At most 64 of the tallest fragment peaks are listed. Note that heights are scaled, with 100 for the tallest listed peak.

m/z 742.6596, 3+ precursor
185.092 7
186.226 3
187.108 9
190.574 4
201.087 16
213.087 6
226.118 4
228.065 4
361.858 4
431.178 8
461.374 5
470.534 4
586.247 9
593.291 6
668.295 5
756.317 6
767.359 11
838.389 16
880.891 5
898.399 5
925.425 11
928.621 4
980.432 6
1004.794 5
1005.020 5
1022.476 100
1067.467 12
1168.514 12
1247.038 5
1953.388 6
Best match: AEETPASSNESTPSASSSSSANK - fairly confident, 90%
Mods: none
Formula: C86H140N26O43
Calculated monoisotopic mass: 2224.9568 Da
Matched intensity: 64%
Backbone bonds with an ion: 7 of 22
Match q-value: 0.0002
Source protein: Suppressor protein SRP40 (SRP40, P32583)
Protein positions: 295-317
Taxon: Saccharomyces cerevisiae
Observed mass: 2224.957 Da
Assignments:
* 593.29 = y6
* 767.36 = y8 +SS
* 838.39 = y9 +A
* 925.43 = y10 +S
* 1022.48 = y11 +P
* 898.40 = y19²⁺
* 201.09 = b2 +AE
* 431.18 = b4 +ET
* 668.30 = b7-H2O
* 185.09 = internal PS
* 586.25 = internal PASSNE

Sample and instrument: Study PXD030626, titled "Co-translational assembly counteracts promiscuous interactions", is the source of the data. Taxonomy: Saccharomyces cerevisiae. Conditions of this sample: material: affinity pull-down eluate. Protease used: trypsin. Which instrument? Orbitrap Fusion Lumos. Fragment peaks have been charge-reduced to 1+ wherever their charge could be determined.